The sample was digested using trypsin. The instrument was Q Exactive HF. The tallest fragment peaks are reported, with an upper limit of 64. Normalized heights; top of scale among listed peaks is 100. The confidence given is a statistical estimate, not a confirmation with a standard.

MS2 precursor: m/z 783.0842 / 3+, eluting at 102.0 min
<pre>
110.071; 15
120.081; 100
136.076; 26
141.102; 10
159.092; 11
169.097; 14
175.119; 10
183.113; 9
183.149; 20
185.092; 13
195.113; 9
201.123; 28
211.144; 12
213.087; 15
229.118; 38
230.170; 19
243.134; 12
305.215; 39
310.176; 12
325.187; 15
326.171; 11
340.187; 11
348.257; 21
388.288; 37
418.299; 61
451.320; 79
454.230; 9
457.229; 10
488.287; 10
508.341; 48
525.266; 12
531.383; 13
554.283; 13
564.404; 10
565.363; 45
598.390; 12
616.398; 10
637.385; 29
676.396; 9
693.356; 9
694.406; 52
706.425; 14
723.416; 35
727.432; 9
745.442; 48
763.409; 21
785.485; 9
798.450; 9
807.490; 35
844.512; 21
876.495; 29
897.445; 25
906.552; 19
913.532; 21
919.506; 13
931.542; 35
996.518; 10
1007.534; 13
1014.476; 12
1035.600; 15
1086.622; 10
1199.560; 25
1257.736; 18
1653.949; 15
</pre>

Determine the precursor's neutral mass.
2346.231 Da; that is (m/z − 1.00728) times 3.

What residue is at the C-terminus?
Lysine, symbol K.

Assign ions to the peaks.
y1+ = 451.320, y2+ = 565.363, y3+ = 694.406, y4+ = 807.490, y5+ = 906.552, y6+ = 1035.600, b2+ = 229.118, b4+ = 457.229, b9+ = 1014.476, b11+ = 1199.560, y3-H2O+ = 676.396, b3-H2O+ = 310.176, a2+ = 201.123, int. PLE = 340.187, int. PLEN = 454.230, int. PLENA = 525.266, cleaved tag = 305.215

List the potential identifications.
EVVEMSPLENAIEVLENK[+304.2071] - 99%

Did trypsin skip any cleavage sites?
No missed cleavages.

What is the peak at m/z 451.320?
The peak at m/z 451.320 is y1+: the last residue (K), charge 1+.

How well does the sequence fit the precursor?
The expected m/z is 783.0844, making the error -0.2 ppm.